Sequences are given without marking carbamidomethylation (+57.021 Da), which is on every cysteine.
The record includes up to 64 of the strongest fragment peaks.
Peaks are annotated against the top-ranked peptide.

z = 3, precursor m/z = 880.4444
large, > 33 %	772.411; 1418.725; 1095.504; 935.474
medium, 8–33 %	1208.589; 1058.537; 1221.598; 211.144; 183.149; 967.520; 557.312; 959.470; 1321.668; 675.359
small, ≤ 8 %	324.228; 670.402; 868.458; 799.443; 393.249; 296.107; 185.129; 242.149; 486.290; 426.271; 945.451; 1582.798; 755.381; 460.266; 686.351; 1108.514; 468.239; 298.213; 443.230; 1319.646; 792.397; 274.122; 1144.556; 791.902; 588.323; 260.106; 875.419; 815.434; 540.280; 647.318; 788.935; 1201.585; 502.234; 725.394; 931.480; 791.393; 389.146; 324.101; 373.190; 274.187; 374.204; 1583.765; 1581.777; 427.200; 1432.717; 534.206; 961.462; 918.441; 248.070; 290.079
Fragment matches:
183.149  internal PL-CO
185.129  b2+
211.144  internal PL
242.149  internal LQ
260.106  internal QM
274.122  internal LC
274.187  y2+
290.079  internal EC
296.107  internal CY-CO
298.213  b3+
324.101  internal CY
324.228  internal PLL
373.190  internal LQM
374.204  internal YPL
389.146  internal ECV
426.271  b4+
460.266  y3+
468.239  y7++
502.234  internal QMIE
534.206  internal MIEC
540.280  b5-NH3+
557.312  b5+
588.323  y4+
647.318  internal PLLCY
670.402  b6+
675.359  y5+
755.381  y6-NH3+
772.411  y6+
791.393  y12++
791.902  y12++ isotope
792.397  y12++ 2nd isotope
799.443  b7+
918.441  y7-NH3+
931.480  a8+
935.474  y7+
959.470  b8+
1058.537  b9+
1095.504  y8+
1208.589  y9+
1221.598  b10+
1321.668  y10+
1418.725  y11+
1581.777  y12+
Peptide matches:
* ALLQMIECVYPLLCYPSQWVR: confident, 99%
PTMs: only the fixed ones; Bond coverage: 18 of 20; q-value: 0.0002; Observed mass: 2638.311 Da

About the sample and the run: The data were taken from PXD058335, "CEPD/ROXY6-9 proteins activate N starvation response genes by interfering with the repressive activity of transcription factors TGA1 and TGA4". Species sampled: Arabidopsis thaliana. Digested with trypsin. MS/MS acquired on Q Exactive HF. Processing: isotope clusters collapsed and converted to charge 1; other peaks left as measured.